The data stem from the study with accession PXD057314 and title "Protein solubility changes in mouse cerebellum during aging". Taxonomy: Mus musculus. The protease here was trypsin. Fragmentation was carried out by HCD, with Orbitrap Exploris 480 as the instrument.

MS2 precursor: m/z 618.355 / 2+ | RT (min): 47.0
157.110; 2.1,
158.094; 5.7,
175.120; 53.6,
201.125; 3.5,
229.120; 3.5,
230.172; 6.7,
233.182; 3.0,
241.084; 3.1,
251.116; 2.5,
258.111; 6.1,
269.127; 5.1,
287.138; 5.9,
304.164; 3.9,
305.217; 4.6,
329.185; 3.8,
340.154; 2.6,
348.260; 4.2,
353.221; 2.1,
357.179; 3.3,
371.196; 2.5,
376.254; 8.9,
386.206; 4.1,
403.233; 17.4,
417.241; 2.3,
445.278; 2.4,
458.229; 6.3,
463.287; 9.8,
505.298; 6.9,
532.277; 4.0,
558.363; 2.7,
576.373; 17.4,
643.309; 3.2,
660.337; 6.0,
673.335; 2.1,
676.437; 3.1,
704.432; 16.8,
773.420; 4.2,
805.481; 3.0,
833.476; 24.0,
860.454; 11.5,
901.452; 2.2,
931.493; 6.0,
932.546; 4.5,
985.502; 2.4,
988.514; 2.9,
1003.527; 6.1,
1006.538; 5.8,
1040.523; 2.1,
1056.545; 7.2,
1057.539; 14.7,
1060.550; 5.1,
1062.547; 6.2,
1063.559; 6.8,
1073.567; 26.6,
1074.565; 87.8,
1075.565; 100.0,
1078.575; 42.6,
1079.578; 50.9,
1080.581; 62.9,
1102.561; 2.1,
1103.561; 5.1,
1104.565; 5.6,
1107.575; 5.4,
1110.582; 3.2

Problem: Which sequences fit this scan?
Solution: (+304.21)-ASLQEVER
Estimated confidence: almost certain

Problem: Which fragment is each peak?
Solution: 175.120 y1, 304.164 y2, 403.233 y3, 532.277 y4, 660.337 y5, 773.420 y6, 860.454 y7, 376.254 b1, 463.287 b2, 576.373 b3, 704.432 b4, 833.476 b5, 932.546 b6, 157.110 y1-H2O, 158.094 y1-NH3, 287.138 y2-NH3, 386.206 y3-NH3, 643.309 y5-NH3, 445.278 b2-H2O, 558.363 b3-H2O, 348.260 a1, 676.437 a4, 805.481 a5, 329.185 int SLQ, 357.179 int QEV, 371.196 int LQE, 458.229 int SLQE, 305.217 tag ion

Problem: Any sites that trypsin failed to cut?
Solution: No missed sites.

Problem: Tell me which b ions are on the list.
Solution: b1, b2, b3, b4, b5 and b6.

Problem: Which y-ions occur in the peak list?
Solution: y1, y2, y3, y4, y5, y6 and y7.

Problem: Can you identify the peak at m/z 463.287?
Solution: mz=463.287; ion=b2; description=the first 2 residues (AS), charge 1+